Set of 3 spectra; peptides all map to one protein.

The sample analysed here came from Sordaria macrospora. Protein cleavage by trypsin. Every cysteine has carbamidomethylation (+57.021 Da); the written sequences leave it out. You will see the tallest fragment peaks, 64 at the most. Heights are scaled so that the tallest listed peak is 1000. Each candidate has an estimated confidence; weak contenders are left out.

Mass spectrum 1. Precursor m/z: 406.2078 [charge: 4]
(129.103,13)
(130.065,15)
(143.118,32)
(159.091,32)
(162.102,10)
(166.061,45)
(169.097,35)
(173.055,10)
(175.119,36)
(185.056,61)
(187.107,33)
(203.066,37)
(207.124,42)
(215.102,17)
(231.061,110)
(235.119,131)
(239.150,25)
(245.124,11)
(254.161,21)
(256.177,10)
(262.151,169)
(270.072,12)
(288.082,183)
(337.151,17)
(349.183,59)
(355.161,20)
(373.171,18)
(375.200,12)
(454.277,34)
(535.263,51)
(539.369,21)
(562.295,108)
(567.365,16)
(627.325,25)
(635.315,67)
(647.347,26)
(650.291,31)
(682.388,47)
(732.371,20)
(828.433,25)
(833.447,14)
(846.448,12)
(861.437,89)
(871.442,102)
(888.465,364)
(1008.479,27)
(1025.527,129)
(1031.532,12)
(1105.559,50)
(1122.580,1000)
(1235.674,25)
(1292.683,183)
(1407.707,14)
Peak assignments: [(175.119, "y1 +R"), (262.151, "y2 +S"), (635.315, "y5 +PFE"), (888.465, "y7 +PR"), (1025.527, "y8 +H"), (1122.580, "y9 +P"), (1235.674, "y10 +L"), (1292.683, "y11 +G"), (1407.707, "y12 +D"), (215.102, "b2 +VD"), (245.124, "y2-17"), (871.442, "y7-17"), (1105.559, "y9-17"), (187.107, "a2"), (173.055, "int DG"), (203.066, "int DD-28"), (207.124, "int PH-28"), (231.061, "int DD"), (235.119, "int PH"), (254.161, "int PR"), (288.082, "int DDG"), (627.325, "int PRPFE")]
Rank 1: VDDGLPHPRPFESR (99%)
Probably mixed in: VRPTLDWSSR, 3+, precursor 406.22. Ions: b2 256.177, y3 349.183, b4 454.277, y4 535.263, b5 567.365, y5 650.291, b6 682.388

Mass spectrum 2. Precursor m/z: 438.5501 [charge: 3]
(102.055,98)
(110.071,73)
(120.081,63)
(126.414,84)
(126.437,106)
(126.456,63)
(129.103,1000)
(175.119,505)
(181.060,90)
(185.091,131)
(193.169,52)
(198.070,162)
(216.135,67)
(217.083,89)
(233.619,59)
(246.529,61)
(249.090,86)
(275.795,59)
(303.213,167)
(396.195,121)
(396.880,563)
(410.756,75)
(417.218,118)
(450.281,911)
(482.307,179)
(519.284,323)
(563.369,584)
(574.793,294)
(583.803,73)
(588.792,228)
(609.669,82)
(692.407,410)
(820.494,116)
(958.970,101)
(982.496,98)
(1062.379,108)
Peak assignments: [(175.119, "y1 +R"), (303.213, "y2 +K"), (450.281, "y3 +F"), (563.369, "y4 +I"), (692.407, "y5 +E"), (820.494, "y6 +K"), (410.756, "y6^2"), (519.284, "y8^2 +GC"), (583.803, "y9^2 +E"), (574.793, "y9-18^2"), (249.090, "a2"), (417.218, "prec-64^3"), (102.055, "immonium E"), (120.081, "immonium F")]
Rank 1: M(+15.99)EGCKEIFKR (99%)

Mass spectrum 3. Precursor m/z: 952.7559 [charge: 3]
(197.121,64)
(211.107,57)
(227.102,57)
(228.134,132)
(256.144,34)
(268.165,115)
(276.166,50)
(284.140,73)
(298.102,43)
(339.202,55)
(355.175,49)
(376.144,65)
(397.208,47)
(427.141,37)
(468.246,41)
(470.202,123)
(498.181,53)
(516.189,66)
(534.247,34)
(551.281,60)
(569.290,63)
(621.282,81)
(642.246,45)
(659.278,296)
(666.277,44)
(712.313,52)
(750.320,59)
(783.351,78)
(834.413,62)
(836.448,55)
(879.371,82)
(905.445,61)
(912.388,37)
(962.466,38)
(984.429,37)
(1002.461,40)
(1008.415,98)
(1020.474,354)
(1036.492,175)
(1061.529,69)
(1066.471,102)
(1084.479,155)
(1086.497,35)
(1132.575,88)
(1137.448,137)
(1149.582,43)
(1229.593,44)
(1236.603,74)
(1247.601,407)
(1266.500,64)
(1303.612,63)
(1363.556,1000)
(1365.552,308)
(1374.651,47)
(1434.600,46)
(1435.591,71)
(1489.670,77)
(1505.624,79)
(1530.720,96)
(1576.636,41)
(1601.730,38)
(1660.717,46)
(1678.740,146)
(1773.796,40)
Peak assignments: [(276.166, "y2 +TR"), (534.247, "y4 +EE"), (621.282, "y5 +S"), (750.320, "y6 +E"), (879.371, "y7 +E"), (1008.415, "y8 +E"), (1137.448, "y9 +E"), (1266.500, "y10 +E"), (1363.556, "y11 +P"), (1434.600, "y12 +A"), (1505.624, "y13 +A"), (1576.636, "y14 +A"), (516.189, "b5"), (712.313, "b7 +PV"), (783.351, "b8 +A"), (912.388, "b9 +E"), (1084.479, "b11 +AT"), (298.102, "b3-18"), (427.141, "b4-18"), (498.181, "b5-18"), (1066.471, "b11-18"), (268.165, "int APV"), (339.202, "int APVA"), (397.208, "int EAPV"), (468.246, "int PVAEA"), (569.290, "int PVAEAT"), (1435.591, "y12 iso1")]
Rank 1: EGEEAPVAEATPVAAAPEEEEESEETR (99%)
Probably mixed in: VQPSGIHQDVADPWADGN, 2+, precursor 953.44. Ions: b2 228.134, y4 376.144, y6 659.278, b9 962.466, b10 1061.529, b11 1132.575, b12 1247.601, b14 1530.720, y16 1678.740

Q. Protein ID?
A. DUF4110 domain-containing protein (SMACR_00381, A0A8S8ZMV9).

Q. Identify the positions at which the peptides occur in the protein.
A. MEGCKEIFKR (519-528), EGEEAPVAEATPVAAAPEEEEESEETR (584-610), VDDGLPHPRPFESR (611-624).

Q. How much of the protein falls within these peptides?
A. 51 of 714 amino acid residues (7%).